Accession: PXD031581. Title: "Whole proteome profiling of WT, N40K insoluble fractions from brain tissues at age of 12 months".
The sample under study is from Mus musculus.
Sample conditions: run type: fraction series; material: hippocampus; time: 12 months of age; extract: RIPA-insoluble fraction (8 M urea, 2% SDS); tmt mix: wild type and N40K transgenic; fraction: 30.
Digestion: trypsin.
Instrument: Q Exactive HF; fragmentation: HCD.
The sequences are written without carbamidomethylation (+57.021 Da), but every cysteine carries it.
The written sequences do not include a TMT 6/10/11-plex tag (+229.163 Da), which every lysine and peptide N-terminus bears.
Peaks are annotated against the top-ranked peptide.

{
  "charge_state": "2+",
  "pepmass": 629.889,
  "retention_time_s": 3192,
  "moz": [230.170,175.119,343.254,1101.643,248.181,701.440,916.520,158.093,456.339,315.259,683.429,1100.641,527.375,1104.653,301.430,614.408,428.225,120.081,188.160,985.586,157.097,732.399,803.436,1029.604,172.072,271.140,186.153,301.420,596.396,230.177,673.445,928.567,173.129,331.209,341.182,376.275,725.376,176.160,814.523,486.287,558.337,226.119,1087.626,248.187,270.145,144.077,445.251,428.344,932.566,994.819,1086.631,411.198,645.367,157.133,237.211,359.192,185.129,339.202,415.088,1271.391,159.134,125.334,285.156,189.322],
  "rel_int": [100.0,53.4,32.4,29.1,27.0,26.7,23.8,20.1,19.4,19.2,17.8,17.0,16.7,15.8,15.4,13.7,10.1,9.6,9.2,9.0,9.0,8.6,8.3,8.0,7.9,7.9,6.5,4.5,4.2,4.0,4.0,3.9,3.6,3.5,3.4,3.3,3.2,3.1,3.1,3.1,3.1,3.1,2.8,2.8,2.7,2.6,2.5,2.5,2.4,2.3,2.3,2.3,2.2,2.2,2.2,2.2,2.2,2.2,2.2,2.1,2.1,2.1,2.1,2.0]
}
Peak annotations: y1 +R (175.12); y3 +GV (331.21); y4 +N (445.25); y5 +I (558.34); y6 +S (645.37); y7 +S (732.40); y8 +A (803.44); y9 +L (916.52); b1 +L (343.25); b2 +L (456.34); b3 +A (527.38); b4 +S (614.41); b5 +S (701.44); b6 +I (814.52); b7 +N (928.57); b8 +G (985.59); y1-NH3 (158.09); y4-NH3 (428.23); b4-H2O (596.40); b5-H2O (683.43); a1 (315.26); a2 (428.34); a5 (673.45); internal NG-CO (144.08); internal GV (157.10); internal LA-CO (157.13); internal NG (172.07); internal LA (185.13); internal NGV (271.14); internal ING (285.16); internal LASS (359.19); whole tag (230.17)
Proposed peptides:
  LLASSINGVR (99%)
Modifications: only the fixed ones | Calculated monoisotopic mass: 1257.7608 Da | Explained intensity: 69% | Bonds covered: 9 of 9 | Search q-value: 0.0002 | Species: Mus musculus | Order not shown by the fragments: none